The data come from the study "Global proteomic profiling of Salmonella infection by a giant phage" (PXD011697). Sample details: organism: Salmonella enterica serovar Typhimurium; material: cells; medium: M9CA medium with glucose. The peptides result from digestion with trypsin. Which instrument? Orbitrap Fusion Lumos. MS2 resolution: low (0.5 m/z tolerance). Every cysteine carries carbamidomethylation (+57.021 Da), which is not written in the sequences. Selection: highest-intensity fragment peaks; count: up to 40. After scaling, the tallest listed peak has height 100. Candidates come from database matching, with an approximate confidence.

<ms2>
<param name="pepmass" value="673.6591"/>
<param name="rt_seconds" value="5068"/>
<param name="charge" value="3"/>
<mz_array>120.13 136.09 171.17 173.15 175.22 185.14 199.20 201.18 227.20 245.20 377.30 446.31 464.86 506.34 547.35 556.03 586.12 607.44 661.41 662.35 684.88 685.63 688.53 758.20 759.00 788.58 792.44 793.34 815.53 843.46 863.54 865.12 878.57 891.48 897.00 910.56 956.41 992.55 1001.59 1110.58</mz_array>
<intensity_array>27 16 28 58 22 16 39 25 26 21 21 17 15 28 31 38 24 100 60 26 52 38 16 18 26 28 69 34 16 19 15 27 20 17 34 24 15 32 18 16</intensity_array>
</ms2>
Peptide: VVGDHMGM[Oxidation]LATVMNGLAMR
P(correct): 0.60
Next best: VVGDHM[Oxidation]GMLATVMNGLAMR [0.35]
These differ only in where the modification sits.
Precursor neutral mass: 2017.955 Da
Labelled peaks, taking the likeliest candidate: 792.44 (y7), 661.41 (y6), 199.20 (b2), 556.03 (b11-H2O(2+)), 793.34 (y7+i), 992.55 (y9), 547.35 (y5), 171.17 (a2), 175.22 (y1), 377.30 (y3), 843.46 (b8), 446.31 (y8(2+)), 891.48 (y8), 1110.58 (b11-H2O), 956.41 (b9)